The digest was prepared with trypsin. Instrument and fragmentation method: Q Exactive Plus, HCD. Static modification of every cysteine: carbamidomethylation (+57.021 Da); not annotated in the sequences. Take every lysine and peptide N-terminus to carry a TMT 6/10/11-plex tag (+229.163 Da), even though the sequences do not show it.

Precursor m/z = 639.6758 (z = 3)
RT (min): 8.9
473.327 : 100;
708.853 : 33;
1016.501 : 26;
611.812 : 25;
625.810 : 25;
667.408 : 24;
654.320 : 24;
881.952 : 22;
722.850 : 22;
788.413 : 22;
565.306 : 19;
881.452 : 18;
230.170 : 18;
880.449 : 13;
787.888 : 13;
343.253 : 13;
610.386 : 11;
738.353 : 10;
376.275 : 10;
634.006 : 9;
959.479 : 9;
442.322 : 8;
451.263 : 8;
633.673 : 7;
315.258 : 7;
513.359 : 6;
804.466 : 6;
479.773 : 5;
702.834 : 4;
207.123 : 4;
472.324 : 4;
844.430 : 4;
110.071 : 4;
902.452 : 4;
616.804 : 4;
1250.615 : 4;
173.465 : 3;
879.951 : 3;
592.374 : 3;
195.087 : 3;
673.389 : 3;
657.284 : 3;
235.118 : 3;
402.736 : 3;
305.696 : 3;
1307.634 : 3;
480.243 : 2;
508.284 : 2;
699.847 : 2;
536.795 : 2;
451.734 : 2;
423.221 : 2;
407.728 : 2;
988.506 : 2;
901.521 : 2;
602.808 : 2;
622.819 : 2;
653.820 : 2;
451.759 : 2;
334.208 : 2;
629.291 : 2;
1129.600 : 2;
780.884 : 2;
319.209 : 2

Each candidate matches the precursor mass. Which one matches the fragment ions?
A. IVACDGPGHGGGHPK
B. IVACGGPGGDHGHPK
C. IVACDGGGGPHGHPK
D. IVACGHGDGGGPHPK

C, sequence IVACDGGGGPHGHPK. Count of matched b and y ions: 23 for A, 21 for B, 32 for C and 15 for D.

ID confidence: confident
Peaks accounted for:
- immonium H, 110.07
- internal-HG, 195.09
- internal-PH-CO, 207.12
- intact tag, 230.17
- internal-PH, 235.12
- y3++, 305.70
- a1+, 315.26
- y4++, 334.21
- b1+, 343.25
- y1+, 376.28
- y5++, 402.74
- b2+, 442.32
- y6++, 451.26
- y2+, 473.33
- y7++, 479.77
- y8++, 508.28
- b3+, 513.36
- y9++, 536.80
- y10++, 565.31
- y3-H2O+, 592.37
- y3+, 610.39
- b11-H2O++, 616.80
- y11++, 622.82
- b11++, 625.81
- precursor-H2O+++, 633.67
- precursor-NH3+++, 634.01
- b12++, 654.32
- y4+, 667.41
- b4+, 673.39
- y12++, 702.83
- b13++, 722.85
- y13++, 738.35
- y14++, 787.89
- b5+, 788.41
- y5+, 804.47
- y6+, 901.52
- b7+, 902.45
- b8+, 959.48
- a9+, 988.51
- b9+, 1016.50
- y10+, 1129.60
- b11+, 1250.62
- b12+, 1307.63